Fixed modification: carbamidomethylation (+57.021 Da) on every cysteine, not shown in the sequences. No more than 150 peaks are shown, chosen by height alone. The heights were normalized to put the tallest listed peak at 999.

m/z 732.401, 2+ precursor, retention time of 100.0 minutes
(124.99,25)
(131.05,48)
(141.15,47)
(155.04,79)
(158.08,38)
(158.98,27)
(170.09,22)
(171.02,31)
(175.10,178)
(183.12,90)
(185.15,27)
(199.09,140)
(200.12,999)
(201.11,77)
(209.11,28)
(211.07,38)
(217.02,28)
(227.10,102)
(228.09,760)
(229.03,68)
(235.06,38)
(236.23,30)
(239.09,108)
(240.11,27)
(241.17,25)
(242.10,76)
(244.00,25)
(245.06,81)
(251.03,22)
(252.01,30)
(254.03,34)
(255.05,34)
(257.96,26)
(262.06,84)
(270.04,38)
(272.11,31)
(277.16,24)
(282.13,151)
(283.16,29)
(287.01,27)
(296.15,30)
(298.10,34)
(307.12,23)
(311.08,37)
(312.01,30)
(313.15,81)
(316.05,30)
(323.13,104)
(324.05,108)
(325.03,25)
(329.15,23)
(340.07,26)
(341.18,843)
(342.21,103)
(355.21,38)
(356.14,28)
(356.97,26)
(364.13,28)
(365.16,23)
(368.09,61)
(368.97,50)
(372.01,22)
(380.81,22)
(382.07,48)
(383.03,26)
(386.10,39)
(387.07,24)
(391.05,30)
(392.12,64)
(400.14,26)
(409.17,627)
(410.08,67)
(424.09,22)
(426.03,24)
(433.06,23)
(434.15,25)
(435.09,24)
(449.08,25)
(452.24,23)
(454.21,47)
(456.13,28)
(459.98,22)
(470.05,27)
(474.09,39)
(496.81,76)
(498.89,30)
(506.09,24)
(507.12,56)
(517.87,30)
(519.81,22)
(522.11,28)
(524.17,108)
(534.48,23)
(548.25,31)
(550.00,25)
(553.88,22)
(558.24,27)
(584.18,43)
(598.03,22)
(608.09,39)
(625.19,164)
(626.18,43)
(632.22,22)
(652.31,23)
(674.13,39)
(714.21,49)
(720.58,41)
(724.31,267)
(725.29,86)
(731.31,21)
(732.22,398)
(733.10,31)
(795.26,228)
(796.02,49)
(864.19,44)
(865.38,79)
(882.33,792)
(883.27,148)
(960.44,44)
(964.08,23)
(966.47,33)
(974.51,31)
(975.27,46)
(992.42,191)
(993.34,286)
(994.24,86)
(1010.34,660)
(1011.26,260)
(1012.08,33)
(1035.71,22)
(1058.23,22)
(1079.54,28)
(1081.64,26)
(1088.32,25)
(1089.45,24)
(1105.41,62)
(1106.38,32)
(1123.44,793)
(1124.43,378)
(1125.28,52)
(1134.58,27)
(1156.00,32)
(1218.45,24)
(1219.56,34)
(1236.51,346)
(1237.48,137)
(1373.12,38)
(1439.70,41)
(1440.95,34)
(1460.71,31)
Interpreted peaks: 175.10 (y(1)), 200.12 (a(2)), 211.07 (b(2)-NH3), 228.09 (b(2)), 245.06 (y(2)-NH3), 262.06 (y(2)), 313.15 (a(3)), 323.13 (b(3)-H2O), 324.05 (b(3)-NH3), 341.18 (b(3)), 392.12 (y(3)-NH3), 409.17 (y(3)), 410.08 (y(3) 13C), 454.21 (b(4)), 507.12 (y(4)-NH3), 524.17 (y(4)), 625.19 (y(5)), 626.18 (y(5) 13C), 652.31 (b(6)-NH3), 724.31 (y(6)), 725.29 (y(6) 13C), 795.26 (y(7)), 882.33 (y(8)), 883.27 (y(8) 13C), 992.42 (y(9)-H2O), 993.34 (y(9)-NH3), 994.24 (y(9)-NH3 13C), 1010.34 (y(9)), 1011.26 (y(9) 13C), 1123.44 (y(10)), 1124.43 (y(10) 13C), 1219.56 (y(11)-NH3), 1236.51 (y(11)), 1237.48 (y(11) 13C)
Leading candidate: NLLIQSAVTDFSR
ID confidence: 0.99
Other contenders: nothing close
Mods: none; Chemical formula: C64H106N18O21; Calculated mass: 1462.7780 Da; Explained intensity: 66%; Bond coverage: 11 of 12; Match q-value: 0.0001; Protein match: Uncharacterized protein ORF123 (ORF123, F1D1E6); Protein positions: 113-125; Residues whose order the peaks leave open: N1-L2

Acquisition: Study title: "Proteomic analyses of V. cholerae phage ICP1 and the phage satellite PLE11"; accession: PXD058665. The study's record names Vibrio cholerae O1 biovar El Tor str. N16961 and Vibrio phage ICP1_2006_E. The protease used was trypsin. Spectra from Orbitrap Fusion Lumos, fragmentation method HCD. Fragment masses are of low resolution, good to about 0.5 m/z.